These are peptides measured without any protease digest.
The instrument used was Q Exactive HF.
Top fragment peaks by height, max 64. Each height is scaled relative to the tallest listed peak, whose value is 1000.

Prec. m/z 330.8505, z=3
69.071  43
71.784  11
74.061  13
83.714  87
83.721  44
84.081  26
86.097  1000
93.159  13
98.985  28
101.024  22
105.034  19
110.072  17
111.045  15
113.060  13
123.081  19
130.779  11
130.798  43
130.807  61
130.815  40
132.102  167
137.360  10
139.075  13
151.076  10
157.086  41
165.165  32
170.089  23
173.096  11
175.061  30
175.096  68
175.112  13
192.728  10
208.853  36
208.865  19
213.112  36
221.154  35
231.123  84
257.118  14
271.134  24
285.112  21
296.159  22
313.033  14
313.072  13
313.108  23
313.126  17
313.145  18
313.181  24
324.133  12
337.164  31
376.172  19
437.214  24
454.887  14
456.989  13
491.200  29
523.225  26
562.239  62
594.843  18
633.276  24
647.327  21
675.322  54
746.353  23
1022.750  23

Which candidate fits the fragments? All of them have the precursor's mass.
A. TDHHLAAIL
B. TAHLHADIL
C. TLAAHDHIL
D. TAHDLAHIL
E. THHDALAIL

Which one? E, THHDALAIL. Matched ions (b and y): 4 for A, 2 for B, 2 for C, 2 for D and 6 for E.

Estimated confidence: 99%
Peak assignments: y1 = 132.10, b3 = 376.17, b4 = 491.20, b5 = 562.24, b6 = 675.32, b7 = 746.35, a1 = 74.06, a6 = 647.33, internal HDA = 324.13, internal HDAL = 437.21, imm. L/I = 86.10, imm. H = 110.07